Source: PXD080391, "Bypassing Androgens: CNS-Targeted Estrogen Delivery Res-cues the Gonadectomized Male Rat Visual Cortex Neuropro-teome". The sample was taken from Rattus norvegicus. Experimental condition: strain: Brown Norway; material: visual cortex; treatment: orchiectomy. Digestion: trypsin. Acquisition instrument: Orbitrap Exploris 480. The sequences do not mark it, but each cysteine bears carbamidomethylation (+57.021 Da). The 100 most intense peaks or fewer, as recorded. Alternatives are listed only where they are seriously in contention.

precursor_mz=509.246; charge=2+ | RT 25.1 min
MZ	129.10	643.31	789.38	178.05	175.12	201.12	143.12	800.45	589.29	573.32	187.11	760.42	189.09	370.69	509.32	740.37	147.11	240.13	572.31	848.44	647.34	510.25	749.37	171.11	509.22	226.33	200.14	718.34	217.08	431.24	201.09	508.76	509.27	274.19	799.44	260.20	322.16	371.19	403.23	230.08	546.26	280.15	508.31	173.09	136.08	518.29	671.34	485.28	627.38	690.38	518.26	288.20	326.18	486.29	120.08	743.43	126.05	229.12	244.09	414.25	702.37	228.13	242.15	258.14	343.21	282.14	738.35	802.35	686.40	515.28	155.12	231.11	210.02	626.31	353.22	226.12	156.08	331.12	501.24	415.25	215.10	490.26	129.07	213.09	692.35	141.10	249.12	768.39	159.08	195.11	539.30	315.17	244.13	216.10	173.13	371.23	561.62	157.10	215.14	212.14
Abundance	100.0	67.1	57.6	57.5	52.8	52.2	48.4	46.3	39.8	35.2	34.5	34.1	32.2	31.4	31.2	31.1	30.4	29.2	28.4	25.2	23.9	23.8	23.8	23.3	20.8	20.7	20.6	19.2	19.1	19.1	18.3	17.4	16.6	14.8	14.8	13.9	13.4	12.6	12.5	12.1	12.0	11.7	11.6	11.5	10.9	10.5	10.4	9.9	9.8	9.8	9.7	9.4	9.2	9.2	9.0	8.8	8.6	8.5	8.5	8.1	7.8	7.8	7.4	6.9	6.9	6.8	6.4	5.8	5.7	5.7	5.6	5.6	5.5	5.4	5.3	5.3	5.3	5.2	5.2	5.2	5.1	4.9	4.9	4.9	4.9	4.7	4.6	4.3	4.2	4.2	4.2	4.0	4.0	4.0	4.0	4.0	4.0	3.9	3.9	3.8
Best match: EVAEADEVR
Posterior probability: 99%
Could also be: n/a
Elemental formula: C41H68N12O18
Theoretical neutral mass: 1016.4775 Da
Explained intensity: 17%
Backbone bonds with an ion: 7 of 8
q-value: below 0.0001
Precursor neutral mass: 1016.477 Da
Residues the ladder does not order: E1-V2
Peaks accounted for: 175.12: y1, 201.12: a2, 229.12: b2, 274.19: y2, 282.14: b3-18, 403.23: y3, 518.26: y4, 589.29: y5, 718.34: y6, 789.38: y7